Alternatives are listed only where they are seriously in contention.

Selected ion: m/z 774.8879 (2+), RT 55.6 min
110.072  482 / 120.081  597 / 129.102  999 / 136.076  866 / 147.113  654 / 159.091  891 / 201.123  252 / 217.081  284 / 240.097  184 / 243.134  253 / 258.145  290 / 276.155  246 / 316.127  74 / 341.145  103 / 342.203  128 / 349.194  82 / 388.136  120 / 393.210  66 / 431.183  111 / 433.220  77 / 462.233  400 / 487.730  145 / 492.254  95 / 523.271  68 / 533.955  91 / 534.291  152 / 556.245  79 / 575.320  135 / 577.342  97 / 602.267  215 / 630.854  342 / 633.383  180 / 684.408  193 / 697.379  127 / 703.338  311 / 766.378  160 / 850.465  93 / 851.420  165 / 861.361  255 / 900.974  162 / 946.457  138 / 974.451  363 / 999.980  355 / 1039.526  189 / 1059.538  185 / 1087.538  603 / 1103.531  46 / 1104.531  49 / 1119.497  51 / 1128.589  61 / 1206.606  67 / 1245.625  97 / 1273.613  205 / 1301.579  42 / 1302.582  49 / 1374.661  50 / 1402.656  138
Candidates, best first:
- RAMQDMQLLWEK [secure]
Modifications: none
Molecular formula: C67H109N19O19S2
Calculated mass: 1547.7589 Da
Mass error: +1.5 ppm
Matched intensity: 49%
Protein match: SURP and G-patch domain-containing protein 1 (Sugp1, Q8CH02)
Species: Mus musculus
Order taken from the database: R1-D5, M6-Q7
Assignments:
129.102	y1-18
147.113	y1
159.091	imm. W
258.145	y2-18
276.155	y2
431.183	b7^2
462.233	y3
487.730	b8^2
575.320	y4
602.267	b5
766.378	p-17^2
861.361	b7
946.457	a8
974.451	b8
1059.538	a9
1087.538	b9
1245.625	a10
1273.613	b10
1374.661	y11-18
1402.656	b11

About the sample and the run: The sample originates from Mus musculus. Sample details: material: nuclear extract; extract: GFP-trap immunoprecipitate. The digestion used trypsin. Fragmentation was carried out by HCD, with Q Exactive HF-X as the instrument.